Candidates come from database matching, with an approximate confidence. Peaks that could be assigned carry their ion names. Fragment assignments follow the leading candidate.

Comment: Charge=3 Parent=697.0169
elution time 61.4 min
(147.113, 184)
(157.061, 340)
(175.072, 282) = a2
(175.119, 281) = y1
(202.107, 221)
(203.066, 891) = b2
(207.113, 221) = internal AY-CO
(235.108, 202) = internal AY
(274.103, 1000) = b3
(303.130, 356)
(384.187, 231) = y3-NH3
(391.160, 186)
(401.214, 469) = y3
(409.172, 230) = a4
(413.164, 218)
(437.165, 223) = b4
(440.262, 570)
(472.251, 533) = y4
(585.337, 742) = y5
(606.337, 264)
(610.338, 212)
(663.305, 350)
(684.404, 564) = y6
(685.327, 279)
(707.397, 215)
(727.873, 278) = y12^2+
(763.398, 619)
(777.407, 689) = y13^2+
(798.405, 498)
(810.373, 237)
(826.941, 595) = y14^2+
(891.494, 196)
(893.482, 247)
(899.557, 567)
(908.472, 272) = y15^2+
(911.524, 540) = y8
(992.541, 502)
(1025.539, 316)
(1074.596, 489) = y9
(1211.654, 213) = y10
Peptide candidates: {"SDAYVVNEHYNIVLAPER": "very strong, 99%"}
Monoisotopic mass: 2088.0276 Da; Precursor mass error: +0.6 ppm; Intensity explained: 58%; Bonds covered: 13 of 17; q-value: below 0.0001; Protein's organism: Ectocarpus siliculosus
Apparently also in the isolation window: REEGGVGLLNYPLVSDIKK/3 at m/z 696.39, with y1 147.113, b7 685.327, b8 798.405, y8 899.557, b10 1025.539

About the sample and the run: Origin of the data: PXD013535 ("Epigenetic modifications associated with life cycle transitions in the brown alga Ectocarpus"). Taxon: Ectocarpus siliculosus. Sample details: strain: Ec32; material: histones from isolated nuclei; extract: acid-extracted histones, SDS-PAGE gel band, protease digest. The peptides result from digestion with trypsin. How were the spectra acquired? On Q Exactive HF-X, using HCD.